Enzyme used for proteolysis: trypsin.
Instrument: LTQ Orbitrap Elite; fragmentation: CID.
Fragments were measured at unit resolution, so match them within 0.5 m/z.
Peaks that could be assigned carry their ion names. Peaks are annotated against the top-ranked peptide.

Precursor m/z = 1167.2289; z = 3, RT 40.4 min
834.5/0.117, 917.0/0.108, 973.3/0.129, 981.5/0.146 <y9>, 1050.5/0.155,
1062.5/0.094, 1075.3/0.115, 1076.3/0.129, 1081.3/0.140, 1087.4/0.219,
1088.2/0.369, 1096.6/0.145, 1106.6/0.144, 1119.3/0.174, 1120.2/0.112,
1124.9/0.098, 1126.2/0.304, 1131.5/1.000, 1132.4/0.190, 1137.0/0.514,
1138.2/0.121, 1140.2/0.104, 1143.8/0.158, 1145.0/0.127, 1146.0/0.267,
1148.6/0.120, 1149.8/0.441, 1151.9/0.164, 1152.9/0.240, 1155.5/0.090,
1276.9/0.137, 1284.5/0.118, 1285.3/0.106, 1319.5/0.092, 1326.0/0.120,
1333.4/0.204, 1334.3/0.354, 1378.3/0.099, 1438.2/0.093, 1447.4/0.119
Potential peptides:
1) AAQWELNYVALDGNIGC[+57.0215]MVNGAGLAM[+15.9949]GTMDIVK at M+1 | 25%
2) AAQWELNYVALDGNIGC[+57.0215]MVNGAGLAMGTM[+15.9949]DIVK at M+1 | 5%
3) something else | 70%